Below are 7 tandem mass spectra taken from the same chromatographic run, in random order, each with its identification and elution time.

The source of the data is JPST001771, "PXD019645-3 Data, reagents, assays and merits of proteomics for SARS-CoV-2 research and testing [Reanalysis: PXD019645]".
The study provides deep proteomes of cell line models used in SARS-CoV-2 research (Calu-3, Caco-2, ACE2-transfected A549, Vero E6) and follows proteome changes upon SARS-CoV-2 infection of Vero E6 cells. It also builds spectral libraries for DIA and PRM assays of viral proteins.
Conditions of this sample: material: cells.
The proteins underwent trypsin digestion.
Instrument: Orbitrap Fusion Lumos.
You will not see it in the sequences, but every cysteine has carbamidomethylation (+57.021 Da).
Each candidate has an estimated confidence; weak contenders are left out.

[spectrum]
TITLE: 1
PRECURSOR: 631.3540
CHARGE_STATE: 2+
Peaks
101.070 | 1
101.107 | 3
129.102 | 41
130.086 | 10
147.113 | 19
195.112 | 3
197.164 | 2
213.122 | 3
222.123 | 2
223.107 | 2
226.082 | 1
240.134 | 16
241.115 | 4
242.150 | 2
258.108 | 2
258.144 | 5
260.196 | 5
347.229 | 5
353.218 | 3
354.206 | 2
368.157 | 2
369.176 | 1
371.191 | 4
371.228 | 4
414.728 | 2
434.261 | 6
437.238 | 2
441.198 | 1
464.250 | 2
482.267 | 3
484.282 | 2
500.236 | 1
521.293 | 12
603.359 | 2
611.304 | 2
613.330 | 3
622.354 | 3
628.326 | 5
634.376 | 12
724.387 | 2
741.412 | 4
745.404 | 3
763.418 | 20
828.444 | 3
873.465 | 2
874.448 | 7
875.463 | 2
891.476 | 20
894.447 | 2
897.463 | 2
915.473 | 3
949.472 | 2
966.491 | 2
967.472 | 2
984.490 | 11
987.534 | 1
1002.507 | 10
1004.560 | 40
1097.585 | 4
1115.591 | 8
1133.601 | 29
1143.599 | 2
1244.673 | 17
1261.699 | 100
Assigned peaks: 147.113 [y1 +K], 260.196 [y2 +I], 347.229 [y3 +S], 434.261 [y4 +S], 521.293 [y5 +S], 634.376 [y6 +L], 763.418 [y7 +E], 891.476 [y8 +Q], 1004.560 [y9 +L], 1133.601 [y10 +E], 258.144 [b2 +KE], 371.228 [b3 +L], 628.326 [b5 +QE], 741.412 [b6 +L], 828.444 [b7 +S], 414.728 [b7^2], 915.473 [b8 +S], 1002.507 [b9 +S], 1115.591 [b10 +I], 129.102 [y1-H2O], 130.086 [y1-NH3], 745.404 [y7-H2O], 873.465 [y8-H2O], 874.448 [y8-NH3], 437.238 [y8-H2O^2], 987.534 [y9-NH3], 240.134 [b2-H2O], 241.115 [b2-NH3], 353.218 [b3-H2O], 611.304 [b5-NH3], 724.387 [b6-NH3], 897.463 [b8-H2O], 984.490 [b9-H2O], 1097.585 [b10-H2O], 101.107 [a1], 1261.699 [parent], 242.150 [int(LQ)], 258.108 [int(QE)], 371.191 [int(ELQ)], 500.236 [int(ELQE)], 101.070 [imm(Q)]
Interpretation: KELQELSSSIK - 99%
tR = 5.8 min

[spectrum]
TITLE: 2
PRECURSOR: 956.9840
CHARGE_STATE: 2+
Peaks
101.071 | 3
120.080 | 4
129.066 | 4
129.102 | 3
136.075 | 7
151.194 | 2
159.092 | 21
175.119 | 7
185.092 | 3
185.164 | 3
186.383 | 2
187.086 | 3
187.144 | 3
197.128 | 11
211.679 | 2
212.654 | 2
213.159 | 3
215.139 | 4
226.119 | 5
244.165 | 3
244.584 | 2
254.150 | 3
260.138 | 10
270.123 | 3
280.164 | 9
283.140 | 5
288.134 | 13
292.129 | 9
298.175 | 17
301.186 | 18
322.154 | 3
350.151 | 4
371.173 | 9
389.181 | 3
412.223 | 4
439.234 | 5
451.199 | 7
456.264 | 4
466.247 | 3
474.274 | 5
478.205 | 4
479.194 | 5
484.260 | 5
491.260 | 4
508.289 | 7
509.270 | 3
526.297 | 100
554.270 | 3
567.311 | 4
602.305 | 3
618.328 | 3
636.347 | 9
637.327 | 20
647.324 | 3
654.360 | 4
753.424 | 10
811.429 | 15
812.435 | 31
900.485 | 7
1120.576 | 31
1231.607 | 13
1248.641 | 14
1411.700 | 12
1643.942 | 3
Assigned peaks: 244.165 [y2 +PK], 301.186 [y3 +G], 526.297 [y5 +PQ], 654.360 [y6 +Q], 753.424 [y7 +V], 900.485 [y8 +F], 1120.576 [y10 +YG], 1248.641 [y11 +Q], 1411.700 [y12 +Y], 215.139 [b2 +IT], 129.102 [y1-H2O], 412.223 [y4-NH3], 509.270 [y5-NH3], 637.327 [y6-NH3], 1231.607 [y11-NH3], 197.128 [b2-H2O], 298.175 [b3-H2O], 187.144 [a2], 226.119 [int(QP)], 260.138 [int(TW-CO)], 270.123 [int(TW-H2O)], 283.140 [int(PQG)], 288.134 [int(TW)], 292.129 [int(YQ)], 322.154 [int(WY-CO)], 350.151 [int(WY)], 371.173 [int(TTW-H2O)], 389.181 [int(TTW)], 451.199 [int(TWY)], 478.205 [int(WYQ)], 101.071 [imm(Q)], 120.080 [imm(F)], 136.075 [imm(Y)], 159.092 [imm(W)]
Interpretation: ITTWYQYGFVQPQGPK - 99%
tR = 12.5 min

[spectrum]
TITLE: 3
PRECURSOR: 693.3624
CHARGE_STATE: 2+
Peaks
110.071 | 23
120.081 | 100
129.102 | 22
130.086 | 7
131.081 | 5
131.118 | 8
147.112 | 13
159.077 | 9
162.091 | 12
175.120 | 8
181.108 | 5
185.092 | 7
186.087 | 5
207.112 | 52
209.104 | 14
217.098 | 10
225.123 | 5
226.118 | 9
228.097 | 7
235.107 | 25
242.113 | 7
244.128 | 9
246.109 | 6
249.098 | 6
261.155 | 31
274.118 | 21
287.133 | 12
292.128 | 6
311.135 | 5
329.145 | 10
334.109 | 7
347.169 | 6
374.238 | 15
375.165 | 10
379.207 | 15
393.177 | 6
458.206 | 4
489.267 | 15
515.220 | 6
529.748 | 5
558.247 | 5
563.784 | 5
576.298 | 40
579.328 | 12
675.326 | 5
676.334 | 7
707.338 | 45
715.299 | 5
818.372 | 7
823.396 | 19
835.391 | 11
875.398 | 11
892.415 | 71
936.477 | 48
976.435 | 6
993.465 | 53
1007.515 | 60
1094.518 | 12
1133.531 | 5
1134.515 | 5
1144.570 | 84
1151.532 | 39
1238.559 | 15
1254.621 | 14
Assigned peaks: 175.120 [y1 +R], 579.328 [y4 +QIY], 823.396 [y6 +ED], 936.477 [y7 +L], 1007.515 [y8 +A], 1144.570 [y9 +H], 379.207 [b3 +LQH], 676.334 [y5-H2O], 563.784 [y9-H2O^2], 1254.621 [y10-H2O], 225.123 [b2-NH3], 110.071 [imm(H)]
Interpretation: LQHALEDQIYR - 99%
tR = 6.5 min

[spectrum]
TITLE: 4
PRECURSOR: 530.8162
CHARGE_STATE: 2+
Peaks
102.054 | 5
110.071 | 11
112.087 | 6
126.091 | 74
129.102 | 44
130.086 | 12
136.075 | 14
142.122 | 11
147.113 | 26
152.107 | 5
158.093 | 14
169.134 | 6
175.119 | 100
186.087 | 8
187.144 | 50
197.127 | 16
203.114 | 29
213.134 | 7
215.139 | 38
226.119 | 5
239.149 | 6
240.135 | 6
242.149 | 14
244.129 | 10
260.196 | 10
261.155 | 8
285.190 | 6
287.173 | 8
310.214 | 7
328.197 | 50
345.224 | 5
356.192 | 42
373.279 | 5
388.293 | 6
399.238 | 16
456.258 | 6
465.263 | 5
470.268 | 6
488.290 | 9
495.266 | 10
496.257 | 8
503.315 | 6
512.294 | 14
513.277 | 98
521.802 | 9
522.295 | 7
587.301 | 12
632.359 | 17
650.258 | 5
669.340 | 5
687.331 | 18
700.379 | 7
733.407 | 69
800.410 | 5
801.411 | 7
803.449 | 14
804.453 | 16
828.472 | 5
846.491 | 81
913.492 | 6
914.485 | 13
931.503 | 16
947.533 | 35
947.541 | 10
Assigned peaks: 147.113 [y1 +K], 260.196 [y2 +L], 388.293 [y3 +K], 503.315 [y4 +D], 632.359 [y5 +E], 733.407 [y6 +T], 846.491 [y7 +L], 947.541 [y8 +T], 215.139 [b2 +LT], 129.102 [y1-H2O], 130.086 [y1-NH3], 828.472 [y7-H2O], 465.263 [y8-H2O^2], 197.127 [b2-H2O], 310.214 [b3-H2O], 187.144 [a2], 521.802 [parent-H2O^2], 522.295 [parent-NH3^2], 102.054 [imm(E)]
Interpretation: LTLTEDKLK - 99%
tR = 6.1 min

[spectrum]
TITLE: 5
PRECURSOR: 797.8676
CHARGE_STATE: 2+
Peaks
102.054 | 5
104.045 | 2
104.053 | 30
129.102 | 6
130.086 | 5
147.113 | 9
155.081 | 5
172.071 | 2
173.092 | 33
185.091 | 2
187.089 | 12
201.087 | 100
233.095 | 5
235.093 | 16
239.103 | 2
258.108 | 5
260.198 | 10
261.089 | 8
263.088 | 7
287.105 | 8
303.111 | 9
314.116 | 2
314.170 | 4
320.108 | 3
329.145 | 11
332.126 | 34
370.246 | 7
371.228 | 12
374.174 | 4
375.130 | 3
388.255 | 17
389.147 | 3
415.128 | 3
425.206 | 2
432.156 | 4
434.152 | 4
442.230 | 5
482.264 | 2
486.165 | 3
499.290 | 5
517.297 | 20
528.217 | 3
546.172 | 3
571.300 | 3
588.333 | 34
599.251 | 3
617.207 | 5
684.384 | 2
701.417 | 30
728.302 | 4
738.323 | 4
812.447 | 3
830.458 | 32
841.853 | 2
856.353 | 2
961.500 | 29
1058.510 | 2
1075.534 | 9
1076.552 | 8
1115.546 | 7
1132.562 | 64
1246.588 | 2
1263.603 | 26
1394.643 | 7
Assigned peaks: 147.113 [y1 +K], 260.198 [y2 +L], 388.255 [y3 +Q], 517.297 [y4 +E], 588.333 [y5 +A], 701.417 [y6 +L], 830.458 [y7 +E], 961.500 [y8 +M], 1075.534 [y9 +N], 1132.562 [y10 +G], 1263.603 [y11 +M], 1394.643 [y12 +M], 201.087 [b2 +AE], 332.126 [b3 +M], 129.102 [y1-H2O], 130.086 [y1-NH3], 370.246 [y3-H2O], 371.228 [y3-NH3], 499.290 [y4-H2O], 684.384 [y6-NH3], 812.447 [y7-H2O], 1058.510 [y9-NH3], 1115.546 [y10-NH3], 1246.588 [y11-NH3], 314.116 [b3-H2O], 617.207 [b6-NH3], 173.092 [a2], 172.071 [int(GN)], 233.095 [int(EM-CO)], 235.093 [int(MM-CO)], 258.108 [int(EQ)], 261.089 [int(EM)], 263.088 [int(MM)], 303.111 [int(MGN)], 314.170 [int(ELA)], 320.108 [int(MMG)], 329.145 [int(AEQ)], 374.174 [int(MEL)], 375.130 [int(NME)], 432.156 [int(GNME)], 434.152 [int(MMGN)], 442.230 [int(LAEQ)], 102.054 [imm(E)], 104.053 [imm(M)]
Interpretation: AEMMGNMELAEQLK - 99%
tR = 11.4 min

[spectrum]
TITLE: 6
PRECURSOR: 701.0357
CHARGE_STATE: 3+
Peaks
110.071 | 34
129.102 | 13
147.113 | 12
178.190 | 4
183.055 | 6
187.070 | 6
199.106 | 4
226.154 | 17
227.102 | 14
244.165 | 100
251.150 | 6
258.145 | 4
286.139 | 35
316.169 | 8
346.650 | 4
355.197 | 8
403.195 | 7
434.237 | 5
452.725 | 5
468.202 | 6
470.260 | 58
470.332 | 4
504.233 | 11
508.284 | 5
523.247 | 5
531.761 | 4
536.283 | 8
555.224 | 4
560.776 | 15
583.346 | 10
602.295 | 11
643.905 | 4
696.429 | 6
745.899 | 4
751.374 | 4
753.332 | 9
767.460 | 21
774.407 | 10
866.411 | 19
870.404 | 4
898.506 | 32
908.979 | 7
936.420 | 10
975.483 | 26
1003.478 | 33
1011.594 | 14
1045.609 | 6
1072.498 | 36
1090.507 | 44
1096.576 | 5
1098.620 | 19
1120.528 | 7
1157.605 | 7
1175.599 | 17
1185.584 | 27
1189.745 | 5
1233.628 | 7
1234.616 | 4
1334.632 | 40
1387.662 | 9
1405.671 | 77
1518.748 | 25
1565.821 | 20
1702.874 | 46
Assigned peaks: 147.113 [y1 +K], 244.165 [y2 +P], 470.260 [y4 +PE], 583.346 [y5 +L], 696.429 [y6 +L], 767.460 [y7 +A], 898.506 [y8 +M], 1011.594 [y9 +I], 1098.620 [y10 +S], 1565.821 [y14], 1702.874 [y15 +H], 187.070 [b2 +AD], 286.139 [b3 +V], 536.283 [b5 +IH], 753.332 [b7 +GC], 866.411 [b8 +L], 1003.478 [b9 +H], 1090.507 [b10 +S], 602.295 [b11^2 +I], 1334.632 [b12 +M], 1405.671 [b13 +A], 1518.748 [b14 +L], 129.102 [y1-H2O], 226.154 [y2-H2O], 355.197 [y3-H2O], 745.899 [y13-H2O^2], 774.407 [y14-H2O^2], 1072.498 [b10-H2O], 1185.584 [b11-H2O], 1387.662 [b13-H2O], 258.145 [a3], 508.284 [a5], 975.483 [a9], 199.106 [int(PE-CO)], 227.102 [int(PE)], 251.150 [int(IH)], 316.169 [int(IMA)], 468.202 [int(IHGC)], 110.071 [imm(H)]
Interpretation: ADVIHGCLHSIMALLPEPK - 99%
tR = 13.9 min

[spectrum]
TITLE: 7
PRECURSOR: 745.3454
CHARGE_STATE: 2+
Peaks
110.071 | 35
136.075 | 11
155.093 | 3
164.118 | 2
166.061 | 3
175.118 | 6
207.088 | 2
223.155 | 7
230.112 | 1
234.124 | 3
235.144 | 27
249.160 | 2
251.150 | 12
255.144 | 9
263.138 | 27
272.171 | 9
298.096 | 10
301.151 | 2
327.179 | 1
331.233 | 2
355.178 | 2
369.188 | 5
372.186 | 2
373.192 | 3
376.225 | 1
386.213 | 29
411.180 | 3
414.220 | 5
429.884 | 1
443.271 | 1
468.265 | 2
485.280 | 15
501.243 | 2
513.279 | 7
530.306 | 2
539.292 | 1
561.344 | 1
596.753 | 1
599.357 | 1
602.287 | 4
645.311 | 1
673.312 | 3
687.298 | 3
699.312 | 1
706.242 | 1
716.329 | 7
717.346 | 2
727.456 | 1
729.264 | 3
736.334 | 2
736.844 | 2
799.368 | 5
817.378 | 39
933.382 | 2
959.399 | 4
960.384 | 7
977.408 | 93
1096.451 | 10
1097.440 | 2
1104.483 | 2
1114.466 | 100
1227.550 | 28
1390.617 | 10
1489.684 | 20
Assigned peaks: 175.118 [y1 +R], 272.171 [y2 +P], 386.213 [y3 +N], 501.243 [y4 +D], 602.287 [y5 +T], 716.329 [y6 +N], 817.378 [y7 +T], 977.408 [y8 +C], 1114.466 [y9 +H], 1227.550 [y10 +L], 1390.617 [y11 +Y], 263.138 [b2 +VY], 376.225 [b3 +L], 513.279 [b4 +H], 673.312 [b5 +C], 1104.483 [b9], 255.144 [y2-NH3], 369.188 [y3-NH3], 799.368 [y7-H2O], 959.399 [y8-H2O], 960.384 [y8-NH3], 1096.451 [y9-H2O], 1097.440 [y9-NH3], 687.298 [y11-NH3^2], 235.144 [a2], 736.334 [parent-H2O^2], 1489.684 [parent], 223.155 [int(LH-CO)], 251.150 [int(LH)], 298.096 [int(HC)], 411.180 [int(LHC)], 110.071 [imm(H)], 136.075 [imm(Y)]
Interpretation: VYLHCTNTDNPR - 99%
tR = 3.8 min